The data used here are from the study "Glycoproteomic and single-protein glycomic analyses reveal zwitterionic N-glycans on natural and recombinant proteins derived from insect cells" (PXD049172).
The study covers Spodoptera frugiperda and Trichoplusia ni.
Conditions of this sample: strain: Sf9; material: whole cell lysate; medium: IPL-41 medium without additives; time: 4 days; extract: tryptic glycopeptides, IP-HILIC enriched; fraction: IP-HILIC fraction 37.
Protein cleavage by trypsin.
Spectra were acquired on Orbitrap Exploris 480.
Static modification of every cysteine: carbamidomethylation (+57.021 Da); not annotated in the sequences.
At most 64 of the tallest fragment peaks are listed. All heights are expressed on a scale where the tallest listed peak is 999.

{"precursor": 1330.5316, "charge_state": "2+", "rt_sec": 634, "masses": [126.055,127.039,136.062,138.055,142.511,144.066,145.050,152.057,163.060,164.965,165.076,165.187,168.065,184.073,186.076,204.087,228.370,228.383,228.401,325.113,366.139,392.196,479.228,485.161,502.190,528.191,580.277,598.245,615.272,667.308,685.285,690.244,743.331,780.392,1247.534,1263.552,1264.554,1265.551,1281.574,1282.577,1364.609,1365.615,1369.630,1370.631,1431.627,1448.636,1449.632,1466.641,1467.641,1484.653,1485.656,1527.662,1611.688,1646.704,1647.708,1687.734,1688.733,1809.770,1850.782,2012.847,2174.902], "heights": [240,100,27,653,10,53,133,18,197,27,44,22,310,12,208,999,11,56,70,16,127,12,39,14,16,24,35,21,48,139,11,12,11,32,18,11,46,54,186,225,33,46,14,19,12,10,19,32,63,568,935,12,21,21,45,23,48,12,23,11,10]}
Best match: DTNGN[Glycan:HexNAc2Hex6]ISTSNMK
Match probability: 90%
Monoisotopic mass: 2659.0424 Da | Mass error: +2.4 ppm | Backbone bonds with an ion: 5 of 11 | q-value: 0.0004
Assigned peaks: 138.055 ox HexNAc fragment, 144.066 ox HexNAc fragment, 168.065 ox HexNAc-2H2O, 186.076 ox HexNAc-H2O, 204.087 ox HexNAc, 366.139 ox HexHexNAc, 392.196 y3+, 479.228 y4+, 485.161 b5-NH3+, 502.190 b5+, 528.191 ox Hex2HexNAc, 580.277 y5+, 598.245 b6-NH3+, 615.272 b6+, 667.308 y6+, 685.285 b7-NH3+, 780.392 y7+, 1281.574 Y0+, 1282.577 Y0+ isotope, 1484.653 Y1+, 1485.656 Y1+ isotope, 1687.734 Y2+